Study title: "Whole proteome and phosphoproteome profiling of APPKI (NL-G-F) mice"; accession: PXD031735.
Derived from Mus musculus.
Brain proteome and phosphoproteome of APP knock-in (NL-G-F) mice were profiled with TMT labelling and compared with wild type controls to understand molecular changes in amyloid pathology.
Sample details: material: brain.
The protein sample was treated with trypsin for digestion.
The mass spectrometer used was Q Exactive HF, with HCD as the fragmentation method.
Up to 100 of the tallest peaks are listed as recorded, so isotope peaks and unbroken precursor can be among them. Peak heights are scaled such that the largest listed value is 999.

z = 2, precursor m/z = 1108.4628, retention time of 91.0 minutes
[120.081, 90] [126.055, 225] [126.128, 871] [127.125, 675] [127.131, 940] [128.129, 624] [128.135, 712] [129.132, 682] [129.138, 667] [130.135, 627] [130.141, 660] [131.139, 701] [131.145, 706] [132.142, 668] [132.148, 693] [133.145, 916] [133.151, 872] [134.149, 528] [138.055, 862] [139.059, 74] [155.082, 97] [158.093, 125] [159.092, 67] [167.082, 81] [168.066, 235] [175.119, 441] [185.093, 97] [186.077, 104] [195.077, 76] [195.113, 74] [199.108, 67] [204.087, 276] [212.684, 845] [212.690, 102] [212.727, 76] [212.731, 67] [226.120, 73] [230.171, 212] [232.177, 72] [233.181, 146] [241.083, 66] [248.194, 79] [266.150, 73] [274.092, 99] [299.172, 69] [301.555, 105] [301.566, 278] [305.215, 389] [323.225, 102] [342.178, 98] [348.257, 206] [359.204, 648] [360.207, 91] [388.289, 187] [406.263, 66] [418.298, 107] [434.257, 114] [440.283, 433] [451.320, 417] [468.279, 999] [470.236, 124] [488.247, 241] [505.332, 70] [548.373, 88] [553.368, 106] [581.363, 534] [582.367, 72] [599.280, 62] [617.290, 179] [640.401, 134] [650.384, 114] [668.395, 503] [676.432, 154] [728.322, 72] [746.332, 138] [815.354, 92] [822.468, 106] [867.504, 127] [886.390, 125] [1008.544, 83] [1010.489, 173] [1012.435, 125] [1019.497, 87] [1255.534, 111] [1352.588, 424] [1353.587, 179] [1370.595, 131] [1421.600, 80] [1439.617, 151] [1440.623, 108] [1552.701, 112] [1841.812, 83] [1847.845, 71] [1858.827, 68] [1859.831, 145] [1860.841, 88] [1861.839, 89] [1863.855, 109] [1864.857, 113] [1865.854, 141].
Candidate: (+304.21)-YLSPGWGS(+79.97)AS(+79.97)EEEPSR
P(correct): 90%
PTMs: a TMTpro tag on the N-terminus, phosphorylation on S8 and phosphorylation on S10; Formula: C84[13C]7H137N21[15N]2O37P2; Precursor error: -3.9 ppm; Intensity explained: 66%; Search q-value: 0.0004; From protein: La-related protein 6 (Larp6, Q8BN59)
Ions assigned:
126.128 reporter
127.125 reporter
127.131 reporter
128.129 reporter
128.135 reporter
129.132 reporter
129.138 reporter
130.135 reporter
130.141 reporter
131.139 reporter
131.145 reporter
132.142 reporter
132.148 reporter
133.145 reporter
133.151 reporter
134.149 reporter
158.093 y1-NH3
159.092 imm(W)
175.119 y1
305.215 cleaved tag
342.178 y3-NH3
359.204 y3
360.207 y3 13C
440.283 a1
468.279 b1
470.236 y4-H2O
488.247 y4
553.368 a2
581.363 b2
582.367 b2 13C
599.280 y5-H2O
617.290 y5
640.401 a3
650.384 b3-H2O
668.395 b3
728.322 y6-H2O
746.332 y6
815.354 y7-H3PO4
822.468 b5
886.390 y8-H3PO4
1008.544 b6